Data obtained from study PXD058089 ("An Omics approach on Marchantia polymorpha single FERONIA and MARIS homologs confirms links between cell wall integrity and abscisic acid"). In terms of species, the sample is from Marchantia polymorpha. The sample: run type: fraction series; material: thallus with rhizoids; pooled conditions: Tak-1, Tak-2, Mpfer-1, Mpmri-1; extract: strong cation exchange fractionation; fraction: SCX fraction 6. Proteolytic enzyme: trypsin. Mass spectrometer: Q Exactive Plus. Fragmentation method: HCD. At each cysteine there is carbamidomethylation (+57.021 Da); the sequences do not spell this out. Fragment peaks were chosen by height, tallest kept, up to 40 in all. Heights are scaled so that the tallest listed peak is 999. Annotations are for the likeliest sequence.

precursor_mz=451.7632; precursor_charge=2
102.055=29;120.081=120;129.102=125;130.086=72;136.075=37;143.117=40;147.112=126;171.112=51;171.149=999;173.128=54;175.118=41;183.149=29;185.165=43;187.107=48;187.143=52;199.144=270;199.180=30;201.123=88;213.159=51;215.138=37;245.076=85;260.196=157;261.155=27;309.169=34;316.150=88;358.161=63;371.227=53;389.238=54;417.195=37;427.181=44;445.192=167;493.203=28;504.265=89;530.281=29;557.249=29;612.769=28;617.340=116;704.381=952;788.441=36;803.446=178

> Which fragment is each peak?
147.112 is y1 +K; 260.196 is y2 +L; 389.238 is y3 +E; 504.265 is y4 +D; 704.381 is y6 +SL; 803.446 is y7 +V; 199.144 is b2 +VV; 129.102 is y1-H2O; 130.086 is y1-NH3; 371.227 is y3-H2O; 171.149 is a2; 173.128 is internal SL-CO; 187.107 is internal VS; 201.123 is internal SL; 245.076 is internal DE; 316.150 is internal SLD; 358.161 is internal LDE; 445.192 is internal SLDE; 102.055 is imm(E)

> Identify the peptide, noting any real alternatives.
1. VVSLDELK (confidence 99%)

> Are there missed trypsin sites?
No missed sites.

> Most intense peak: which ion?
For m/z 171.149, the assignment is a2: the first 2 residues (VV), charge 1+, minus CO.